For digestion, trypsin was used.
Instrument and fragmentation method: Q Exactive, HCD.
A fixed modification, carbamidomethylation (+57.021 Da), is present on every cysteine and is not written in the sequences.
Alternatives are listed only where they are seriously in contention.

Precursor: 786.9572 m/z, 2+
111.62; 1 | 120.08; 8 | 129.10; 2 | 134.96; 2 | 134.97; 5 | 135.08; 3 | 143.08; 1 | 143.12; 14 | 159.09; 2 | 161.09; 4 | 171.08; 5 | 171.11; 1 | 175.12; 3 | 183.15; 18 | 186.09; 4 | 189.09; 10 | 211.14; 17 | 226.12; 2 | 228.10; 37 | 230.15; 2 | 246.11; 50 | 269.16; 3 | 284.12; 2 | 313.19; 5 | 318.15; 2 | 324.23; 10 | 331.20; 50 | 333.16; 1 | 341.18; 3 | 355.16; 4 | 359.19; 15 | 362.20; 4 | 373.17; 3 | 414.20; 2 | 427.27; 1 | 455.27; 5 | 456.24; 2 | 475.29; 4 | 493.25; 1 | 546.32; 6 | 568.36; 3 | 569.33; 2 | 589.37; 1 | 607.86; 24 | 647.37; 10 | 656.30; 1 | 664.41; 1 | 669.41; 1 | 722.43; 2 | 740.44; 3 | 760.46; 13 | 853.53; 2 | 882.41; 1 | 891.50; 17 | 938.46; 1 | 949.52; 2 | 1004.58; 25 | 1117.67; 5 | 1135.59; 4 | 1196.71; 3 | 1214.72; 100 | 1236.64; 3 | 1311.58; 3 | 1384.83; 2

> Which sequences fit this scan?
TSGIPILMLTALGGTK
How sure: 99%

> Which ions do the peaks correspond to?
| m/z | ion |
|---|---|
| 129.10 | y1-H2O |
| 143.12 | int(GI-CO) |
| 161.09 | a2 |
| 171.08 | b2-H2O |
| 171.11 | int(GI) |
| 183.15 | int(IP-CO) |
| 189.09 | b2 |
| 211.14 | int(IP) |
| 228.10 | b3-H2O |
| 230.15 | y2-H2O |
| 246.11 | b3 |
| 324.23 | int(IPI) |
| 331.20 | a4 |
| 341.18 | b4-H2O |
| 359.19 | b4 |
| 362.20 | y4 |
| 455.27 | int(PILM) |
| 456.24 | b5 |
| 475.29 | y5 |
| 546.32 | y6 |
| 568.36 | int(PILML) |
| 569.33 | b6 |
| 607.86 | y12^2 |
| 647.37 | y7 |
| 664.41 | y13^2 |
| 669.41 | int(PILMLT) |
| 760.46 | y8 |
| 891.50 | y9 |
| 1004.58 | y10 |
| 1117.67 | y11 |
| 1196.71 | y12-H2O |
| 1214.72 | y12 |
| 1384.83 | y14 |